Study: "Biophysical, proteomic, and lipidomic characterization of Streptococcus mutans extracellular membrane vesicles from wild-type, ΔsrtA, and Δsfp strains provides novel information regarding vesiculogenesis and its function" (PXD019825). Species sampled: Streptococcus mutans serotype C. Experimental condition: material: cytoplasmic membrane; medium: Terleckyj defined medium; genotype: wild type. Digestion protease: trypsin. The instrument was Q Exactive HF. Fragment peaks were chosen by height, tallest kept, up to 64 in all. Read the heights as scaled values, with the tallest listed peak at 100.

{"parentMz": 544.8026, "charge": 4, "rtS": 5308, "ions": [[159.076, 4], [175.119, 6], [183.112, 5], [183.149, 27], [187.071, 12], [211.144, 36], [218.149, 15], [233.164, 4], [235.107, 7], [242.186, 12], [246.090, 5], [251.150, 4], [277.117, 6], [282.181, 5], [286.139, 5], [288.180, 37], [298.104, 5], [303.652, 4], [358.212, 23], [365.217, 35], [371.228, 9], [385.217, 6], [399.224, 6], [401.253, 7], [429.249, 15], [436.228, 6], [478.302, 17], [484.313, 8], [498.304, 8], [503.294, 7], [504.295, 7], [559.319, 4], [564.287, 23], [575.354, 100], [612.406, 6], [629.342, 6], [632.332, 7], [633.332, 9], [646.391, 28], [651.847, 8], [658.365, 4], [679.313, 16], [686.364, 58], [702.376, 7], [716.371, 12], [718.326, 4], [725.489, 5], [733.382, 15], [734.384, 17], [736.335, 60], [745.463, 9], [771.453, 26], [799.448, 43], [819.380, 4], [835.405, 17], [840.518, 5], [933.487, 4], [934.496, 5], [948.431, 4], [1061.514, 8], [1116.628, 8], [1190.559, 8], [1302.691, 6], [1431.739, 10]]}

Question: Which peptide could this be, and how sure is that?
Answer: LKELKLDFEEGEVAPLFAK, probability 99%

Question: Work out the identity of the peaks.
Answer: y2 = 218.149; y3 = 365.217; y3++ = 183.112; y4 = 478.302; y5 = 575.354; y5++ = 288.180; y6 = 646.391; y7 = 745.463; b2 = 242.186; b3 = 371.228; b4 = 484.313; b5 = 612.406; b6 = 725.489; b7 = 840.518; b9 = 1116.628; b11 = 1302.691; b11++ = 651.847; b12 = 1431.739; b12++ = 716.371; internal-APL = 282.181; internal-GEV = 286.139; internal-PLF = 358.212; internal-APLF = 429.249

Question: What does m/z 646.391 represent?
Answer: Peak m/z 646.391 -> y6: the last 6 residues (APLFAK), charge 1+.